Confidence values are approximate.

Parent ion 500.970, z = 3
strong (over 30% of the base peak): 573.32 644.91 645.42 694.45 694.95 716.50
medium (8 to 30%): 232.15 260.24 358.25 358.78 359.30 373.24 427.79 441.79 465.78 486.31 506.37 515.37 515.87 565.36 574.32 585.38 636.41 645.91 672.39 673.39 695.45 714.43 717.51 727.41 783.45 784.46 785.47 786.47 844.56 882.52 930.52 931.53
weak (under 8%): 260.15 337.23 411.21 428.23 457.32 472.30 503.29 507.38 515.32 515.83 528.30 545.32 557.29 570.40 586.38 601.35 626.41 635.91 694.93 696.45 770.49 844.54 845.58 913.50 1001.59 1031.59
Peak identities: y2 +LK = 260.24, y3 +V = 359.30, y4 +F = 506.37, y6 +PL = 716.50, y6(2+) = 358.78, y8 +GA = 844.56, y9(2+) +K[Carbamidomethyl] = 515.37, y10(2+) +V = 565.36, y11(2+) +C[Carbamidomethyl] = 644.91, y12(2+) +V = 694.45, b3 +IVC[Carbamidomethyl] = 373.24, b4 +V = 472.30, b6 +K[Carbamidomethyl]G = 714.43, b8 +AP = 882.52, b8(2+) = 441.79, y5-18 = 601.35, y7-17 = 770.49, y4 isotope = 507.38, y6 isotope = 717.51, y8 isotope = 845.58
Sequence: IVC[Carbamidomethyl]VK[Carbamidomethyl]GAPLFVLK
Reliability: 90%
Modified residues: carbamidomethylation on C3 and carbamidomethylation on K5
Formula: C71H121N17O16S
Calculated mass: 1499.8898 Da
Share of listed intensity explained: 39%
Neutral mass: 1499.888 Da

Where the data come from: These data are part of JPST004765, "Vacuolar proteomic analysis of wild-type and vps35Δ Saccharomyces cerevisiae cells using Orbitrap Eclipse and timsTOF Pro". The sample derives from Saccharomyces cerevisiae. The sample: strain: BY4741; material: isolated vacuoles; genotype: vps35 deletion; time: stationary phase. The digesting enzyme was trypsin. The fragment scans are low resolution (about ±0.5 m/z).